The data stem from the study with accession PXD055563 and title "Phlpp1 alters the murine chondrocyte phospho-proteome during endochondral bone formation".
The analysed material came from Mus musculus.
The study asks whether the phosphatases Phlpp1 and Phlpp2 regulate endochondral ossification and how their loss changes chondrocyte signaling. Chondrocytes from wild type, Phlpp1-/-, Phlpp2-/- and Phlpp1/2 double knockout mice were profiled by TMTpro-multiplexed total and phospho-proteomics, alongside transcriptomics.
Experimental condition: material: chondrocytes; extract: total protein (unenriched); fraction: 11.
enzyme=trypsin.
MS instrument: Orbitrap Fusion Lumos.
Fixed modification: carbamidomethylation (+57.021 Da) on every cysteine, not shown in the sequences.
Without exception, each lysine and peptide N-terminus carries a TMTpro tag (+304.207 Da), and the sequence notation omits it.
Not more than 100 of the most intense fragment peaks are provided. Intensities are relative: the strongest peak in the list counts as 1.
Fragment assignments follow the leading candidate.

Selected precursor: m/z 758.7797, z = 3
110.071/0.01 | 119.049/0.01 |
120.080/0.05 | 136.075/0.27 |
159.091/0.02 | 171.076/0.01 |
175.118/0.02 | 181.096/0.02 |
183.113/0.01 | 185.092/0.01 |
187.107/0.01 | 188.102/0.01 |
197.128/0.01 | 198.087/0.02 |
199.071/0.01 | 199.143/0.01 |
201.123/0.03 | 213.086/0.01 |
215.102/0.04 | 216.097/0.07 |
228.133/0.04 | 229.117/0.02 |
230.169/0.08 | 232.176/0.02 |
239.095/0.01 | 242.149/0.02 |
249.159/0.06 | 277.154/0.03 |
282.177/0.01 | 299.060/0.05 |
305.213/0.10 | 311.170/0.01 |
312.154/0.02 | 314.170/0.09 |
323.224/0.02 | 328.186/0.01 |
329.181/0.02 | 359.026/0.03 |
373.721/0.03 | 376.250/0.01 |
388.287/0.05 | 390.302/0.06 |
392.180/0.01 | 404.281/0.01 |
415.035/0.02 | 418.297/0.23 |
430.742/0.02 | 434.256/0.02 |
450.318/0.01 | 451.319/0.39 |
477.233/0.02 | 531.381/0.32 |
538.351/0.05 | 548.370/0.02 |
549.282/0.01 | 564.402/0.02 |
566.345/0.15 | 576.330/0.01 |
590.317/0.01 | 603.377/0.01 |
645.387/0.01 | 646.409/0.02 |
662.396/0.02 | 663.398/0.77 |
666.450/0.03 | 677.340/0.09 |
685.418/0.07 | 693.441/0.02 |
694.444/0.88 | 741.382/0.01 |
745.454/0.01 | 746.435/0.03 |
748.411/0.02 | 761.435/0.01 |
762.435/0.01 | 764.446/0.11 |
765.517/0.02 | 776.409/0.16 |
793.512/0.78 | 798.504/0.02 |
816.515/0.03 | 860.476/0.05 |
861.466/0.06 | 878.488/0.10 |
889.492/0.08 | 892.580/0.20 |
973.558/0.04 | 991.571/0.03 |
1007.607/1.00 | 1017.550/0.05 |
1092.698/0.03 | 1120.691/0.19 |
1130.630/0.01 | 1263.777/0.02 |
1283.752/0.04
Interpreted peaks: imm. Y = 136.075 | internal-PD-CO = 185.092 | internal-VD-CO = 187.107 | internal-NT-CO = 188.102 | internal-NT-H2O = 198.087 | internal-VV = 199.143 | internal-DL-CO = 201.123 | internal-PD = 213.086 | internal-VD = 215.102 | internal-NT = 216.097 | internal-LN = 228.133 | internal-DL = 229.117 | internal-LY-CO = 249.159 | internal-LY = 277.154 | whole tag = 305.213 | internal-LNT-H2O = 311.170 | internal-VVD = 314.170 | internal-VDL = 328.186 | internal-LNT = 329.181 | y4-H2O++ = 373.721 | a1 = 390.302 | internal-DLY = 392.180 | b1 = 418.297 | y5-H2O++ = 430.742 | y1 = 451.319 | internal-YVVD = 477.233 | b2 = 531.381 | y2 = 566.345 | y3-H2O = 645.387 | y3 = 663.398 | a3 = 666.450 | b3 = 694.444 | y4-H2O = 746.435 | y4 = 764.446 | a4 = 765.517 | b4 = 793.512 | y5-H2O = 860.476 | y5-NH3 = 861.466 | y5 = 878.488 | b5 = 892.580 | y6-H2O = 973.558 | y6 = 991.571 | b6 = 1007.607 | a7 = 1092.698 | b7 = 1120.691 | b8 = 1283.752
What it could be:
1. ILYVVDLYLNTPDK	very high
Chemical formula: C95[13C]14H174N18[15N]4O29; Calculated mass: 2273.3168 Da; Mass error: +0.2 ppm; Bond coverage: 13 of 13; Species: Mus musculus; Residues whose order the peaks leave open: none
Probable co-eluting peptide: EDQVIQLMNTIFSK, charge 3, m/z 758.76; its peaks: y2 = 538.351 | b2 = 549.282 | b3 = 677.340 | y3 = 685.418 | b4 = 776.409 | y4 = 798.504 | b5 = 889.492 | b6 = 1017.550 | b7 = 1130.630